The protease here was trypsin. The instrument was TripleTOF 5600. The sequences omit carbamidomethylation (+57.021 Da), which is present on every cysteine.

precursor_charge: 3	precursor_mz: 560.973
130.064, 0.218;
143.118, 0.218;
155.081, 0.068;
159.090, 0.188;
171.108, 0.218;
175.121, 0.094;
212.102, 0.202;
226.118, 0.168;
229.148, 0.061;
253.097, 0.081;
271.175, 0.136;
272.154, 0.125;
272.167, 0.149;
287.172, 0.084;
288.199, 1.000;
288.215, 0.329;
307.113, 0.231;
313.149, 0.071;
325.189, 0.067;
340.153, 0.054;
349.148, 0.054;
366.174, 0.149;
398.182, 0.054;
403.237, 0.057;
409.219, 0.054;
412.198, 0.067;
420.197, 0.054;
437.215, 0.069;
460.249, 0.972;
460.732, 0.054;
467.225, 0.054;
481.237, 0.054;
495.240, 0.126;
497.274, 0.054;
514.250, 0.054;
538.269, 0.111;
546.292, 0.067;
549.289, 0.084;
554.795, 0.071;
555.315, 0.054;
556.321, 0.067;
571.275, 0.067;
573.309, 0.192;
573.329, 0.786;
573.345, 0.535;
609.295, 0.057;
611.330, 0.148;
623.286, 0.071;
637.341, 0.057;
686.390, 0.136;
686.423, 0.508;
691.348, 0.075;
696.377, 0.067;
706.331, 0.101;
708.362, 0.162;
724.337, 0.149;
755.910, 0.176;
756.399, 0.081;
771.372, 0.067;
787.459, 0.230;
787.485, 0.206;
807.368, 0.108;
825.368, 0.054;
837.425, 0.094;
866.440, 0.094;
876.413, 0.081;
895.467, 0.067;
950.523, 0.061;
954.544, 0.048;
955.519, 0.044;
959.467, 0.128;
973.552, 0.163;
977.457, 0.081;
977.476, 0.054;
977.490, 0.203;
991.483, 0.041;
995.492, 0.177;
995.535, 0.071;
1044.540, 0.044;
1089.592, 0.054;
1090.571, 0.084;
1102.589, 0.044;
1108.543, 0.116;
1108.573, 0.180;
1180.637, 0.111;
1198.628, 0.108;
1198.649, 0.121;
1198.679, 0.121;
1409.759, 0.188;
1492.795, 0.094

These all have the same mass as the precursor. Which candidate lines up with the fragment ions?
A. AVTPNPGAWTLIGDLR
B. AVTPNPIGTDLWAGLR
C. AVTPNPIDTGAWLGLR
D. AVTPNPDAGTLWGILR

A - AVTPNPGAWTLIGDLR. Matched b and y ions per candidate: 18 for A, 7 for B, 7 for C and 7 for D.

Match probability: 99%
Assignments:
a2: 143.118
PG internal: 155.081
Imm-W: 159.090
b2: 171.108
y1: 175.121
PN internal: 212.102
PGA internal: 226.118
y2-17: 271.175
b3: 272.154
y5^2: 287.172
y2: 288.199
TPN internal: 313.149
PNPG internal: 366.174
y3: 403.237
PGAW internal: 412.198
PNPGA internal: 437.215
y4: 460.249
precursor-17^3: 555.315
y5-17: 556.321
y5: 573.329
PNPGAW internal: 623.286
b7: 637.341
y6: 686.423
b8-17: 691.348
y13-18^2: 696.377
b8: 708.362
y14^2: 755.910
y14^2 isotope: 756.399
y7: 787.459
b9-18: 876.413
y8-18: 955.519
y8: 973.552
b10-18: 977.490
b10: 995.492
b11-18: 1090.571
b11: 1108.573
y11-18: 1180.637
y11: 1198.649
y13: 1409.759
y14-18: 1492.795